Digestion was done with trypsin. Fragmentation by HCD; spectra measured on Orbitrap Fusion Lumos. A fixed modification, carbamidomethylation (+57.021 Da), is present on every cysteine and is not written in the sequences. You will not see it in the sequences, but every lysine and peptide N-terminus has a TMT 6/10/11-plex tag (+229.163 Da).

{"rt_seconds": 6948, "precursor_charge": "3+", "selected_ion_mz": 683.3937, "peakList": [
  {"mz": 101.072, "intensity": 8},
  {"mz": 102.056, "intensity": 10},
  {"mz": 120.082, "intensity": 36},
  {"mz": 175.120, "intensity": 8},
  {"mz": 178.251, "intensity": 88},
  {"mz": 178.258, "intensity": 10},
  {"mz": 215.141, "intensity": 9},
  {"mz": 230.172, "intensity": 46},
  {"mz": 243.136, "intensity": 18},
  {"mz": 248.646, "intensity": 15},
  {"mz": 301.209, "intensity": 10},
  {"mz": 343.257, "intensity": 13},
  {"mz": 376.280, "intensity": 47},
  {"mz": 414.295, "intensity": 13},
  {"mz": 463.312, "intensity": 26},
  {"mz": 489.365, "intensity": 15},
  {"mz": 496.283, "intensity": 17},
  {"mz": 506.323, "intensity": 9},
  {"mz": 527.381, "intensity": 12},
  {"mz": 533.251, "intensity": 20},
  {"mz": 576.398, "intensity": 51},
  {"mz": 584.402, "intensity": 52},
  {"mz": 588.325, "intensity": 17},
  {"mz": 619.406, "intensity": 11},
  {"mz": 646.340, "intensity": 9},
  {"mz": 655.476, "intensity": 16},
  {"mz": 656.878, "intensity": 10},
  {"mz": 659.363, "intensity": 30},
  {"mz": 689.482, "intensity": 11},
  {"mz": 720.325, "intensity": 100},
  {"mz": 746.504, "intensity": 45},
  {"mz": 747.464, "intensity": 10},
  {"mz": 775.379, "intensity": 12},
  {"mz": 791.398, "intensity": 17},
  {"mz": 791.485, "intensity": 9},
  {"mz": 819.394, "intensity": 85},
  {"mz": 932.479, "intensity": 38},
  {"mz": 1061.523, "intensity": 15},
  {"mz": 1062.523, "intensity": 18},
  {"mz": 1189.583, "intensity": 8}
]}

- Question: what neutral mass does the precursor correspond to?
  2047.159 Da, where the mass equals 3 times (m/z − 1.00728).

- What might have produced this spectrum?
  CGSADVLEQLGISLK
Confidence: 0.99

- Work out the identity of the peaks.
  376.280: y1, 489.365: y2, 576.398: y3, 689.482: y4, 746.504: y5, 720.325: b5, 819.394: b6, 932.479: b7, 1061.523: b8, 1189.583: b9, 791.398: a6, 215.141: internal LE-CO, 243.136: internal LE, 101.072: immonium Q, 102.056: immonium E, 230.172: tag ion, 1062.523: b8 13C

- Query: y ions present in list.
  y1, y2, y3, y4 and y5.

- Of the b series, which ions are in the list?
  b5, b6, b7, b8 and b9.

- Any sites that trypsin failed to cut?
  The peptide contains none.